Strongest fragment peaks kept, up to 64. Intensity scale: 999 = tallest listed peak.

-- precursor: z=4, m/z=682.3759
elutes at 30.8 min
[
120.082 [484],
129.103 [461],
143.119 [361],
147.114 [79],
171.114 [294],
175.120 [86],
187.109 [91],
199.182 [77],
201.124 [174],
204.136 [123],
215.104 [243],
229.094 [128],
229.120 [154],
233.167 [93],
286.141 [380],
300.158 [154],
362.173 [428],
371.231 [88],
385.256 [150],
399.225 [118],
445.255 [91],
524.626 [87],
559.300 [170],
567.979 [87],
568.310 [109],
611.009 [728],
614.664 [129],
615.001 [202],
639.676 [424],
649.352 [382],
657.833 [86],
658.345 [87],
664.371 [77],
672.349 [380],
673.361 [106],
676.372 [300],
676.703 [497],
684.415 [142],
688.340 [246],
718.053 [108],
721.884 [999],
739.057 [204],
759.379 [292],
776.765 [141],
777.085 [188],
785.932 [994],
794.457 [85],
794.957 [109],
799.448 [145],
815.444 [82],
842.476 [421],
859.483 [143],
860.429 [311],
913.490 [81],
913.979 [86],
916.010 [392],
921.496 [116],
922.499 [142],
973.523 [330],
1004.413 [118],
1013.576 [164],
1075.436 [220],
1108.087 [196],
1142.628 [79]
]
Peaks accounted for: 175.120 = y1 | 385.256 = y3 | 684.415 = y6 | 799.448 = y7 | 1013.576 = y9 | 1142.628 = y10 | 922.499 = y16++ | 1108.087 = y20++ | 739.057 = y20+++ | 171.114 = b2 | 286.141 = b3 | 399.225 = b4 | 913.490 = y16-H2O++ | 913.979 = y16-NH3++ | 143.119 = a2 | 371.231 = a4
Best match: VADLIDANAEKLAM(ox)IETLDNGKPIR [90%]
Elemental formula: C117H200N32O40S | Precursor mass error: +15.6 ppm | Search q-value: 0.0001 | Source protein: Aldehyde dehydrogenase B (DEACI_0771, A0A8S0WW96) | Position in protein: 77-101 | Organism: Acididesulfobacillus acetoxydans

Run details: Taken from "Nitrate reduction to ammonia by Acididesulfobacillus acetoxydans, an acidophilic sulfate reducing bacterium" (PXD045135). The analysed material came from Acididesulfobacillus acetoxydans. Experimental condition: strain: DSM 29876; material: cells; medium: anoxic basal medium with glycerol and yeast extract; time: mid-exponential phase; treatment: sulfate as electron acceptor (20 mM sulfate). The sample was digested using trypsin. Fragmentation was carried out by HCD, with Orbitrap Exploris 480 as the instrument.